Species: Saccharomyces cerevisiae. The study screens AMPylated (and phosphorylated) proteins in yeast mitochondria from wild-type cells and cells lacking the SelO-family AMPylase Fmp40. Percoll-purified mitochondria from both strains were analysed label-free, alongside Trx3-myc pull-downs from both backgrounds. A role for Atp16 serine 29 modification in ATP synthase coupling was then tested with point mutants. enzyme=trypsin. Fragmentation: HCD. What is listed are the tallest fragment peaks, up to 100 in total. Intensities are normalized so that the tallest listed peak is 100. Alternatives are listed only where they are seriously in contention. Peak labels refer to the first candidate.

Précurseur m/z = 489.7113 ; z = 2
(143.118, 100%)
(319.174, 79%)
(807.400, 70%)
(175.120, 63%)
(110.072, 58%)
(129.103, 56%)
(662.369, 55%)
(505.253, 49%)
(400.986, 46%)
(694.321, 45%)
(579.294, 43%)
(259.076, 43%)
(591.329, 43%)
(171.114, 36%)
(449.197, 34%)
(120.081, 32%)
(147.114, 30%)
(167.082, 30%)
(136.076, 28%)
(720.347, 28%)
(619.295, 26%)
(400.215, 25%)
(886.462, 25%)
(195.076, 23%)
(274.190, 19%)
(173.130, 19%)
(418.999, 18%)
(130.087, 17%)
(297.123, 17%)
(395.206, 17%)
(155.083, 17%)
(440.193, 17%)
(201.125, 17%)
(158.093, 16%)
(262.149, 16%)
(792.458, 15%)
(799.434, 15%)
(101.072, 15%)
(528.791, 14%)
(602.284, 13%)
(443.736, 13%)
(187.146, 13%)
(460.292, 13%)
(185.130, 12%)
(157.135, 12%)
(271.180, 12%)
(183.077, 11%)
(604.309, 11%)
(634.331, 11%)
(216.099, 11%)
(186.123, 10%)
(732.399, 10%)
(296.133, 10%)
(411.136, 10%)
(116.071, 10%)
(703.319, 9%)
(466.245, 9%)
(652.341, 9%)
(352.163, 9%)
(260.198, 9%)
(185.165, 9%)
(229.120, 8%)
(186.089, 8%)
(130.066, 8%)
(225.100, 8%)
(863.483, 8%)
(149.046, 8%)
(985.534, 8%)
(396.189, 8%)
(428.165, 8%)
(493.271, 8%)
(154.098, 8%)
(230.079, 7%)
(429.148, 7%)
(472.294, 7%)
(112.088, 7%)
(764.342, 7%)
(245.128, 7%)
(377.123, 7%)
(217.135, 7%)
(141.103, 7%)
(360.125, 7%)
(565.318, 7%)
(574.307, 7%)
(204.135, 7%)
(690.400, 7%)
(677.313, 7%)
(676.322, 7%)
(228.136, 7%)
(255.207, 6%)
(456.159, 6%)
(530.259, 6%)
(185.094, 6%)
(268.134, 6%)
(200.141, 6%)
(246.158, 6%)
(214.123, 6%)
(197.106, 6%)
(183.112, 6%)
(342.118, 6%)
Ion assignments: 175.120: y1, 262.149: y2, 319.174: y3, 505.253: y4, 619.295: y5, 720.347: y6, 259.076: b2, 360.125: b3, 158.093: y1-NH3, 245.128: y2-NH3, 703.319: y6-NH3, 352.163: y6-NH3²⁺, 195.076: b2-CH4SO, 342.118: b3-H2O, 456.159: b4-H2O, 101.072: Imm-Q, 112.088: Imm-R-NH3
Best candidate: [-17.0265]-QM[+15.9949]TNWGSR
Certainty: 0.99
PTMs: cyclisation to pyroglutamate on the N-terminus and oxidation on M2
Molecular formula: C40H59N13O14S
Calculated mass: 977.4025 Da
Error: +5.6 ppm
Intensity explained: 22%
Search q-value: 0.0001
Protein: Citrate/oxoglutarate carrier protein (YHM2, Q04013)
Protein positions: 182-189
Order taken from the database: Q1-M2
Probable second peptide in the scan: QANVAVSHAMLATR (3+, m/z 490.26): 460.292: y4, 591.329: y5, 662.369: y6, 799.434: y7, 886.462: y8, 985.534: y9